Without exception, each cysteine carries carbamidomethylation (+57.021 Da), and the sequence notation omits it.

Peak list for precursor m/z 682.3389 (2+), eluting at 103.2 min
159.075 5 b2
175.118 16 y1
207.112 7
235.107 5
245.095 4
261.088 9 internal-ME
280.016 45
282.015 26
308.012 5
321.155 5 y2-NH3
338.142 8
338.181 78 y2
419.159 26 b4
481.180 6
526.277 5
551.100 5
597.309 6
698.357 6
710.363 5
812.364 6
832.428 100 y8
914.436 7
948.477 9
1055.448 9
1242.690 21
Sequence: TGMEIPVGSGPYR
Confidence in the match: probable
Modifications: none
Elemental formula: C59H94N16O19S
Theoretical neutral mass: 1362.6602 Da
Matched intensity: 56%
Bonds covered: 5 of 12
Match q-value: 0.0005
From protein: Probable binding protein component of ABC transporter (PA1810, Q9I2T4)
Observed mass: 1362.663 Da
Residues whose order the peaks leave open: T1-G2, M3-E4, P6-P11
Further peaks fit a co-eluting peptide: YATNSETAGFFR, 2+, precursor 682.31. Ions: 235.107 b2, 526.277 y4, 597.309 y5, 698.357 y6, 914.436 y8

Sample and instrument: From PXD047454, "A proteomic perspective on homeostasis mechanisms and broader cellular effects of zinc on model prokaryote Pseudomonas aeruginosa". The sample was sourced from Pseudomonas aeruginosa PAO1. Experimental condition: material: cells; medium: M9 minimal medium; time: 16 h (mid-log phase). Proteins were digested with trypsin. MS/MS acquired on Q Exactive.